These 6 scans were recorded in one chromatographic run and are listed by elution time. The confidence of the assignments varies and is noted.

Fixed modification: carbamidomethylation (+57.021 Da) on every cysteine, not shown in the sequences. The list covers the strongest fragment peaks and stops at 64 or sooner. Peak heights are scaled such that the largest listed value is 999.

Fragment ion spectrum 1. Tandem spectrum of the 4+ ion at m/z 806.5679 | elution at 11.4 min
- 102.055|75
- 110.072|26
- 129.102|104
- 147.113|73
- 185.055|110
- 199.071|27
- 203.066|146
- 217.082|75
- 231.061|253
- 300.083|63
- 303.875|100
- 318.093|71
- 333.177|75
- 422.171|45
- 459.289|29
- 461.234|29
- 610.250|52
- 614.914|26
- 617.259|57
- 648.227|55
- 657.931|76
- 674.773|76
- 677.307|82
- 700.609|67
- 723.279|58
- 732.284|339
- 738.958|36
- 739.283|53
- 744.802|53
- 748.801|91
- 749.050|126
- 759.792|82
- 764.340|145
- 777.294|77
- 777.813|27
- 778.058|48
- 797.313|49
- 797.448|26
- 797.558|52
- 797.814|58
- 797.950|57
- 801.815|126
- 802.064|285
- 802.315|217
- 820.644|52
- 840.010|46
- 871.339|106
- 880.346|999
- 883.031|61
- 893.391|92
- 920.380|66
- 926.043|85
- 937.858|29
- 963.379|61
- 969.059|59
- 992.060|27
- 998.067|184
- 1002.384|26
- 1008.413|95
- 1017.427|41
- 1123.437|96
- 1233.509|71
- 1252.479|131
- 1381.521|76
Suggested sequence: DDSEEEKEKEEDPGSHEEDDESSEQGEK with an M+1 precursor (almost certain, 99%)
Molecular formula: C125H188N34O66
Intensity explained: 81%
Species: Homo sapiens
Identified fragments: 147.113 [y1]; 333.177 [y3]; 461.234 [y4]; 677.307 [y6]; 764.340 [y7]; 893.391 [y8]; 1008.413 [y9]; 1123.437 [y10]; 1252.479 [y11]; 1381.521 [y12]; 759.792 [y13 2+]; 880.346 [y16 2+]; 937.858 [y17 2+]; 1002.384 [y18 2+]; 797.313 [y21 3+]; 840.010 [y22 3+]; 883.031 [y23 3+]; 926.043 [y24 3+]; 969.059 [y25 3+]; 998.067 [y26 3+]; 748.801 [y26 4+]; 231.061 [b2]; 318.093 [b3]; 610.250 [b10 2+]; 674.773 [b11 2+]; 732.284 [b12 2+]; 700.609 [b18 3+]; 738.958 [b19 3+]; 777.294 [b20 3+]; 129.102 [y1-H2O]; 871.339 [y16-H2O 2+]; 300.083 [b3-H2O]; 723.279 [b12-H2O 2+]; 203.066 [a2]; 801.815 [precursor-H2O 4+]; 802.064 [precursor-NH3 4+]; 199.071 [int. SE-H2O]; 217.082 [int. SE]; 102.055 [imm E]; 110.072 [imm H]; 749.050 [y26 4+ 13C]; 802.315 [precursor-NH3 4+ 13C]

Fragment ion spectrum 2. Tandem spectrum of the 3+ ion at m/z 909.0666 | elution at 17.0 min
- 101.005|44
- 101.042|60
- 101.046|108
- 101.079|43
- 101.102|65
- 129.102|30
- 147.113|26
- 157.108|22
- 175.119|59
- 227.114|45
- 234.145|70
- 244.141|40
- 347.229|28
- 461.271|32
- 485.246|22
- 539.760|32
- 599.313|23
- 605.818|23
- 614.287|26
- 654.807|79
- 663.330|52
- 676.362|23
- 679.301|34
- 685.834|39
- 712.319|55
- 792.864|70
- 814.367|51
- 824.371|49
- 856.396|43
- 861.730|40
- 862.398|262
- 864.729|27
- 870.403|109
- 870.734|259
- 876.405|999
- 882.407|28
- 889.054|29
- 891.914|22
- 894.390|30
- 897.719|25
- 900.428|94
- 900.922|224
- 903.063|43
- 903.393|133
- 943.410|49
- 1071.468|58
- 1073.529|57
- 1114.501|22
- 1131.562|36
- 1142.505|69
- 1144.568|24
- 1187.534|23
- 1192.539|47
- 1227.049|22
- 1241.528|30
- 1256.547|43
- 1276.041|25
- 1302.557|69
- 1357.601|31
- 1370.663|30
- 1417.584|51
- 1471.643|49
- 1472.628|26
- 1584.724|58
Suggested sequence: SRPQPAEEYEDDTERRS[Phospho]PTPER (more likely than not, 80%)
Identified fragments: 175.119 [y1]; 599.313 [y5]; 539.760 [y8 2+]; 654.807 [y10 2+]; 712.319 [y11 2+]; 1241.528 [y20 2+]; 244.141 [b2]; 1187.534 [b10]; 1302.557 [b11]; 1417.584 [b12]; 1276.041 [b21 2+]; 157.108 [y1-H2O]; 605.818 [y10-H3PO4 2+]; 663.330 [y11-H3PO4 2+]; 1192.539 [y20-H3PO4 2+]; 227.114 [b2-NH3]; 1227.049 [b21-H3PO4 2+]; 876.405 [precursor-H3PO4 3+]; 903.063 [precursor-H2O 3+]; 903.393 [precursor-NH3 3+]

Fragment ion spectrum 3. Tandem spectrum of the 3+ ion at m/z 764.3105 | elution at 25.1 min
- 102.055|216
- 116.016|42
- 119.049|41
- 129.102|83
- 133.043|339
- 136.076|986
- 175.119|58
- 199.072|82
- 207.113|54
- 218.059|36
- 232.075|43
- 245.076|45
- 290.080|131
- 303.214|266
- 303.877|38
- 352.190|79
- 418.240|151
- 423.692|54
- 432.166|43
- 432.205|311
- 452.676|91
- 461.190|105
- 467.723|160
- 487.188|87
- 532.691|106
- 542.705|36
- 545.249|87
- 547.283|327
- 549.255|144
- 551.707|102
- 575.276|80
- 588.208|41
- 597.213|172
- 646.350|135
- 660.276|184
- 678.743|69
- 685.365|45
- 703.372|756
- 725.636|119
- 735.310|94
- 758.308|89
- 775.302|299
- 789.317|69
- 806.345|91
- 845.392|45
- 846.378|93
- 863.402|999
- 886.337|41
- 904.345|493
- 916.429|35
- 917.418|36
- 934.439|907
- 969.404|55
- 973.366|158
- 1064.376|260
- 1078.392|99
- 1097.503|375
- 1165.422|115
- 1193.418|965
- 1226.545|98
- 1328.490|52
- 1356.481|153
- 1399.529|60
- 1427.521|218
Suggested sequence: DCRLDDECEYACGVEDRK with an M+1 precursor (almost certain, 99%)
Molecular formula: C89H140N28O37S3
Intensity explained: 89%
Species: Homo sapiens
Identified fragments: 303.214 [y2]; 418.240 [y3]; 547.283 [y4]; 646.350 [y5]; 703.372 [y6]; 352.190 [y6 2+]; 863.402 [y7]; 432.205 [y7 2+]; 934.439 [y8]; 467.723 [y8 2+]; 1097.503 [y9]; 549.255 [y9 2+]; 1226.545 [y10]; 758.308 [y12 2+]; 725.636 [y17 3+]; 432.166 [b3]; 545.249 [b4]; 660.276 [b5]; 775.302 [b6]; 904.345 [b7]; 452.676 [b7 2+]; 1064.376 [b8]; 532.691 [b8 2+]; 1193.418 [b9]; 597.213 [b9 2+]; 1356.481 [b10]; 678.743 [b10 2+]; 1427.521 [b11]; 129.102 [y1-H2O]; 685.365 [y6-H2O]; 845.392 [y7-H2O]; 846.378 [y7-NH3]; 423.692 [y7-NH3 2+]; 916.429 [y8-H2O]; 917.418 [y8-NH3]; 886.337 [b7-H2O]; 588.208 [b9-H2O 2+]; 1165.422 [a9]; 1328.490 [a10]; 1399.529 [a11]; 218.059 [int. CG]; 232.075 [int. AC]; 245.076 [int. DE]; 290.080 [int. EC]; 102.055 [imm E]; 133.043 [imm C(cam)]; 136.076 [imm Y]

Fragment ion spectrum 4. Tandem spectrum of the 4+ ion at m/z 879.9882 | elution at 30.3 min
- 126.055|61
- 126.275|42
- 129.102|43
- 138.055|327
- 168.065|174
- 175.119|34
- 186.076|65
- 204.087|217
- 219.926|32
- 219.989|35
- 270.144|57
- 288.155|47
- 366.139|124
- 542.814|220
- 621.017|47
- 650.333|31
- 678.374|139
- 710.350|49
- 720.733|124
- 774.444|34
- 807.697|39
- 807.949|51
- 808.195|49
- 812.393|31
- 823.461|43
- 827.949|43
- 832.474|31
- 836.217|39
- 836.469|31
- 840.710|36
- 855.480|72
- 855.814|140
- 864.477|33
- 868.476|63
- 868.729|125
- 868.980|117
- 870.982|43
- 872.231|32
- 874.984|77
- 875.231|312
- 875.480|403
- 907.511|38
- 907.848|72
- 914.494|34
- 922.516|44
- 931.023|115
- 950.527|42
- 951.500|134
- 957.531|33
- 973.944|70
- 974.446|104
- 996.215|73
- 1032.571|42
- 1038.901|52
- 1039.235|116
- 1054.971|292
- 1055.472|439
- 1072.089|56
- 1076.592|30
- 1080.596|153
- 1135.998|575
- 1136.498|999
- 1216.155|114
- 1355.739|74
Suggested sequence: SSILQHERPPPLPTTPTPVPREPGRKPLSSSR with an M+2 precursor (highly likely, 90%)
Molecular formula: C154H256N48O46
Intensity explained: 42%
Identified fragments: 175.119 [y1]; 774.444 [y7]; 542.814 [y10 2+]; 931.023 [y17 2+]; 621.017 [y17 3+]; 1080.596 [y20 2+]; 720.733 [y20 3+]; 855.480 [y24 3+]; 907.511 [y25 3+]; 950.527 [y26 3+]; 996.215 [y27 3+]; 1038.901 [y28 3+]; 1076.592 [y29 3+]; 807.697 [y29 4+]; 288.155 [b3]; 951.500 [b8]; 1355.739 [b12]; 678.374 [b12 2+]; 827.949 [b15 2+]; 1216.155 [b22 2+]; 914.494 [b25 3+]; 823.461 [y15-NH3 2+]; 922.516 [y17-NH3 2+]; 1072.089 [y20-NH3 2+]; 270.144 [b3-H2O]; 874.984 [precursor-H2O 4+]; 875.231 [precursor-NH3 4+]; 807.949 [y29 4+ 13C]; 808.195 [y29 4+ 13C2]; 855.814 [y24 3+ 13C]; 875.480 [precursor-NH3 4+ 13C]; 907.848 [y25 3+ 13C]; 1039.235 [y28 3+ 13C]

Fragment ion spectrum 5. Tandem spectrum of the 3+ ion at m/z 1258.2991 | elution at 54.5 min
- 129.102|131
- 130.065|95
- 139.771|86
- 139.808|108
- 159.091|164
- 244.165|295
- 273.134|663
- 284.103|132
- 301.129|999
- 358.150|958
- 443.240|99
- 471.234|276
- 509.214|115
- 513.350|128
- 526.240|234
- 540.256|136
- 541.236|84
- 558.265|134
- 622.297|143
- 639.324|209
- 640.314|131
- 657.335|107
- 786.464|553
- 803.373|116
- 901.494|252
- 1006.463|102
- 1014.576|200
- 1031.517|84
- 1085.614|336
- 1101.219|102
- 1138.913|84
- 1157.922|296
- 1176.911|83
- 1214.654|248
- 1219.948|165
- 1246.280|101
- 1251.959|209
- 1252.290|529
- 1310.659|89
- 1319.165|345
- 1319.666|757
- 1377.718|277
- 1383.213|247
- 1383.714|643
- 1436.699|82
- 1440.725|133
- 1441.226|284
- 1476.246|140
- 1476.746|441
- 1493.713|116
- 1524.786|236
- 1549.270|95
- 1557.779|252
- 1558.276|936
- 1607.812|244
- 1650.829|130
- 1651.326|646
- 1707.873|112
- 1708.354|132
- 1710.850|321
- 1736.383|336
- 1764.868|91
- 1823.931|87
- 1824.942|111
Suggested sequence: NWGLSVYADKPETTKEQLGEFYEALDCLRIPK with an M+2 precursor (highly likely, 90%) or NWGLSVYADKPETTKEQ[Deamidated]LGEFYEALDCLRIPK with an M+1 precursor (less likely, 5%)
The extra dalton could be deamidation or an isotope peak.
Molecular formula: C170H260N42O53S
Intensity explained: 83%
Species: Homo sapiens
Identified fragments under the best match: 244.165 [y2]; 513.350 [y4]; 786.464 [y6]; 901.494 [y7]; 1014.576 [y8]; 1085.614 [y9]; 1214.654 [y10]; 1377.718 [y11]; 1524.786 [y12]; 1710.850 [y14]; 1823.931 [y15]; 1319.165 [y22 2+]; 1383.213 [y23 2+]; 1440.725 [y24 2+]; 1476.246 [y25 2+]; 1557.779 [y26 2+]; 1650.829 [y28 2+]; 301.129 [b2]; 358.150 [b3]; 471.234 [b4]; 558.265 [b5]; 657.335 [b6]; 1006.463 [b9]; 129.102 [y1-H2O]; 1310.659 [y22-NH3 2+]; 1549.270 [y26-NH3 2+]; 284.103 [b2-NH3]; 540.256 [b5-H2O]; 541.236 [b5-NH3]; 639.324 [b6-H2O]; 640.314 [b6-NH3]; 803.373 [b7-NH3]; 273.134 [a2]; 443.240 [a4]; 1251.959 [precursor-NH3 3+]; 159.091 [imm W]; 1252.290 [precursor-NH3 3+ 13C]; 1319.666 [y22 2+ 13C]; 1383.714 [y23 2+ 13C]; 1441.226 [y24 2+ 13C]; 1476.746 [y25 2+ 13C]; 1558.276 [y26 2+ 13C]; 1651.326 [y28 2+ 13C]; 1824.942 [y15 13C]

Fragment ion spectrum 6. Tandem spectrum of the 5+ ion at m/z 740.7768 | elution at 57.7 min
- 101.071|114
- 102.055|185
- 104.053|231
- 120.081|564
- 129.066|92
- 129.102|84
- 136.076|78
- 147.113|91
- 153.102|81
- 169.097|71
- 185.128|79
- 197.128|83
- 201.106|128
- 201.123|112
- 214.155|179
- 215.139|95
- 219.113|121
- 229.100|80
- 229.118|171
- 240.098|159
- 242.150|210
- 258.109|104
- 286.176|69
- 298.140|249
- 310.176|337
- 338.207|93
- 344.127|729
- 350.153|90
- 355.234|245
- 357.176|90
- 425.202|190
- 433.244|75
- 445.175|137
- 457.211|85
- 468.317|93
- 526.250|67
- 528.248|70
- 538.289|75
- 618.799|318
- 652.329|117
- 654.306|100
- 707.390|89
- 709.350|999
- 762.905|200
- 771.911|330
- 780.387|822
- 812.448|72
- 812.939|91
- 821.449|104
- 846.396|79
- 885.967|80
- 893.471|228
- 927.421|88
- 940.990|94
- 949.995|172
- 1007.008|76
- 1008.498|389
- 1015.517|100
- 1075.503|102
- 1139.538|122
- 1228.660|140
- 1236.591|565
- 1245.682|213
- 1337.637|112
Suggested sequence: QLLLTQADKFSPAEVEQMFALTPMDLAGNIDYK with an M+2 precursor (almost certain, 99%)
Molecular formula: C166H261N39O52S2
Intensity explained: 96%
Species: Homo sapiens
Identified fragments: 147.113 [y1]; 310.176 [y2]; 425.202 [y3]; 538.289 [y4]; 652.329 [y5]; 709.350 [y6]; 780.387 [y7]; 893.471 [y8]; 1008.498 [y9]; 1139.538 [y10]; 1236.591 [y11]; 618.799 [y11 2+]; 1337.637 [y12]; 242.150 [b2]; 355.234 [b3]; 468.317 [b4]; 1245.682 [b11]; 707.390 [b13 2+]; 771.911 [b14 2+]; 821.449 [b15 2+]; 885.967 [b16 2+]; 949.995 [b17 2+]; 1015.517 [b18 2+]; 129.102 [y1-H2O]; 338.207 [b3-NH3]; 1228.660 [b11-NH3]; 762.905 [b14-H2O 2+]; 812.939 [b15-NH3 2+]; 940.990 [b17-H2O 2+]; 1007.008 [b18-NH3 2+]; 101.071 [a1]; 214.155 [a2]; 129.066 [int. AG]; 169.097 [int. PA]; 185.128 [int. AL]; 197.128 [int. LT-H2O]; 201.106 [int. PM-CO]; 201.123 [int. EV-CO]; 215.139 [int. LT]; 219.113 [int. FA]; 229.100 [int. PM]; 229.118 [int. EV]; 240.098 [int. EQ-H2O]; 258.109 [int. EQ]; 286.176 [int. ALT]; 298.140 [int. PAE]; 344.127 [int. PMD]; 350.153 [int. MFA]; 357.176 [int. VEQ]; 433.244 [int. FALT]; 445.175 [int. TPMD]; 457.211 [int. PMDL]; 526.250 [int. PAEVE]; 528.248 [int. PMDLA]; 654.306 [int. PAEVEQ]; 102.055 [imm E]; 104.053 [imm M]; 120.081 [imm F]; 136.076 [imm Y]

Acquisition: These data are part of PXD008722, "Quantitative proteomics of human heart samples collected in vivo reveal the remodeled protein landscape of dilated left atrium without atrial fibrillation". Biological source: Homo sapiens. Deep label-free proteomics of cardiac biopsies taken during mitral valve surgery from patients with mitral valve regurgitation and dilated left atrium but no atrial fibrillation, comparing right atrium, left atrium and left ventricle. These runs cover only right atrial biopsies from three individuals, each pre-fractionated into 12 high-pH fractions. Recorded for this sample: material: right atrium biopsy; clinical group: mitral valve regurgitation; fraction: 5. The digest was prepared with trypsin. Data were collected with HCD fragmentation on Q Exactive.